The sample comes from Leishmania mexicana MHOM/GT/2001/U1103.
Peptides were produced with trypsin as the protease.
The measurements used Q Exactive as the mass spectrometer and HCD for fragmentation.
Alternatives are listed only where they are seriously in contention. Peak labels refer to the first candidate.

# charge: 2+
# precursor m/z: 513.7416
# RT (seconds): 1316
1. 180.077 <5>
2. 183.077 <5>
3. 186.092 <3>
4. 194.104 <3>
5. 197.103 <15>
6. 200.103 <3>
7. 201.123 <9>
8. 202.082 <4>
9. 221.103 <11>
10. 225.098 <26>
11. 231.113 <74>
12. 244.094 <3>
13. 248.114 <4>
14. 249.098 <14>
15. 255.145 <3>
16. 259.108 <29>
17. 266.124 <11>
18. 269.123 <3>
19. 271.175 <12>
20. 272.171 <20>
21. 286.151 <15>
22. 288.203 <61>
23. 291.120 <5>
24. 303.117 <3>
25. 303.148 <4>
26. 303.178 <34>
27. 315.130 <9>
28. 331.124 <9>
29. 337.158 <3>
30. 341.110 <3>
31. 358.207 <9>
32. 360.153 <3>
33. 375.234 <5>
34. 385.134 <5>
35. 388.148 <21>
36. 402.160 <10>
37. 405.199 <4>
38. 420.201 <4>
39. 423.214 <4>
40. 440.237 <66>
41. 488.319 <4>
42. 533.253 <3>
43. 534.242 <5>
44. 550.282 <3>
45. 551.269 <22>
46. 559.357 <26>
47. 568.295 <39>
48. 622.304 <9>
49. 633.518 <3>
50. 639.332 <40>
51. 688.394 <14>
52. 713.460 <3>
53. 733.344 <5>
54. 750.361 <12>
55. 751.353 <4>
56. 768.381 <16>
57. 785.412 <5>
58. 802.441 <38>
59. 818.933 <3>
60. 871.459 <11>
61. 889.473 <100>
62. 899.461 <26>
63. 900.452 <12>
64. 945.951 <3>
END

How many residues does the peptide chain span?
Number of residues: 8.

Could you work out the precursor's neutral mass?
The m/z less the proton mass (1.00728), all multiplied by 2, is 1025.469 Da.

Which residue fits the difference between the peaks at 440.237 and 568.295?
They sit 128.058 apart, and that matches glutamine (Q) (residue mass 128.059).

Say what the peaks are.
{"303.18": "y2+", "440.24": "y3+", "568.30": "y4+", "639.33": "y5+", "768.38": "y6+", "259.11": "b2+", "388.15": "b3+", "286.15": "y2-NH3+", "423.21": "y3-NH3+", "550.28": "y4-H2O+", "551.27": "y4-NH3+", "622.30": "y5-NH3+", "750.36": "y6-H2O+", "751.35": "y6-NH3+", "231.11": "a2+", "360.15": "a3+", "200.10": "internal AQ", "266.12": "internal QH"}

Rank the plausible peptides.
(pyro)-QFEAQHQR
Chance of being right: 99%
Lower-ranked matches: none
Further peaks fit a co-eluting peptide: HSNEAISLR (2+, m/z 513.77): b2+ 225.10, y2+ 288.20, y3+ 375.23, y4+ 488.32, y5+ 559.36, y6+ 688.39, y7+ 802.44, y8+ 889.47